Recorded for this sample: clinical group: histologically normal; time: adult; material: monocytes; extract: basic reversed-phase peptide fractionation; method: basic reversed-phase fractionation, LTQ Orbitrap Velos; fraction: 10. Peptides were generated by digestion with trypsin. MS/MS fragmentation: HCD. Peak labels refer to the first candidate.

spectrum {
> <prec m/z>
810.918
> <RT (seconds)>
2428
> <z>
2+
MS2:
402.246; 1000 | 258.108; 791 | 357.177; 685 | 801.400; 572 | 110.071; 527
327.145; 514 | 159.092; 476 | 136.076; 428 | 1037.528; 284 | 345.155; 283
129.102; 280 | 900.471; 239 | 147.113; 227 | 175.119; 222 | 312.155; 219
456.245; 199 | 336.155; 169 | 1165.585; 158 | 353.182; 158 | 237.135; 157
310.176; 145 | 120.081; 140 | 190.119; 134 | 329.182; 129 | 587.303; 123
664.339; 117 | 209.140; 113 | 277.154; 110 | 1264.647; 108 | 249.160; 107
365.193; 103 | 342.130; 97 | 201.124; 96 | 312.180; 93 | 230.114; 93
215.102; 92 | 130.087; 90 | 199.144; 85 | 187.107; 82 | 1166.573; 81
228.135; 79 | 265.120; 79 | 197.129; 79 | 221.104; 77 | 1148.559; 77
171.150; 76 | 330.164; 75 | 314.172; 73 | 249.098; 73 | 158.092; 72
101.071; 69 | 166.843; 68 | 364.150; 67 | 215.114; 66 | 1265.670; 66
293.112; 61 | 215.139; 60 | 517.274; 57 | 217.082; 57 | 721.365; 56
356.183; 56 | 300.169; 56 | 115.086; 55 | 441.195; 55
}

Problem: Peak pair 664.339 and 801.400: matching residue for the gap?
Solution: Spacing 137.061 -> histidine (H), residue mass 137.059.

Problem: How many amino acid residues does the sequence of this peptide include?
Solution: 14 residues long.

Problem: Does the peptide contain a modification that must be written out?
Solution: Yes, modified as follows: carbamylation on the N-terminus.

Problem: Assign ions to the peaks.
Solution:
175.119: y1 +R
402.246: y4 +GLG
517.274: y5 +D
664.339: y6 +F
801.400: y7 +H
900.471: y8 +V
1037.528: y9 +H
1165.585: y10 +Q
1264.647: y11 +V
258.108: b2 +(+43.01)-DV
357.177: b3 +V
456.245: b4 +V
721.365: b6 +QH
158.092: y1-NH3
215.114: y2-NH3
1148.559: y10-NH3
230.114: a2
329.182: a3
171.150: int. VV-CO
199.144: int. VV
209.140: int. HV-CO
228.135: int. VQ
237.135: int. HV
365.193: int. VQH
101.071: imm. Q
110.071: imm. H
120.081: imm. F

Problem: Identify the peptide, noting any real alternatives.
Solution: (+43.01)-DVVVQHVHFDGLGR
Probability correct: 99%

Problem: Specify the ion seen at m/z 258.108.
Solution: What appears at m/z 258.108 is b2, namely the first 2 residues (DV), charge 1+.

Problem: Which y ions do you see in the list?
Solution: y1, y4, y5, y6, y7, y8, y9, y10 and y11.

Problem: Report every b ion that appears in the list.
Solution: b2, b3, b4 and b6.